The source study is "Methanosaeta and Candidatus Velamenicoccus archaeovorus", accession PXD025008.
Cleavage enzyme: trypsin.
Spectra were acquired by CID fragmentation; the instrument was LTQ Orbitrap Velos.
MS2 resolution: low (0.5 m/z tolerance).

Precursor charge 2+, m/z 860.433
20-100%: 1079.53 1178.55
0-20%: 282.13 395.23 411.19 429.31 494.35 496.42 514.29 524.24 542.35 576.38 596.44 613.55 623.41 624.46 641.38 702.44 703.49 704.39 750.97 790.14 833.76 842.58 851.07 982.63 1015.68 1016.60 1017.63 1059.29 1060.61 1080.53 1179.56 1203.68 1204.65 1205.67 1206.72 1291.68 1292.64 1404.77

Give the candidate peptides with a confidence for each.
ESVLLVPDYQWQDK
ID confidence: 0.99
Close rivals: nothing close

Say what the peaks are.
{"576.38": "y4", "1079.53": "y8", "1178.55": "y9", "1291.68": "y10", "1404.77": "y11", "429.31": "b4", "542.35": "b5", "641.38": "b6", "1016.60": "b9", "411.19": "b4-H2O", "524.24": "b5-H2O", "623.41": "b6-H2O", "514.29": "a5", "624.46": "b6-H2O iso1", "1017.63": "b9 iso1", "1080.53": "y8 iso1", "1179.56": "y9 iso1", "1292.64": "y10 iso1"}

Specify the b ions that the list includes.
b4, b5, b6 and b9.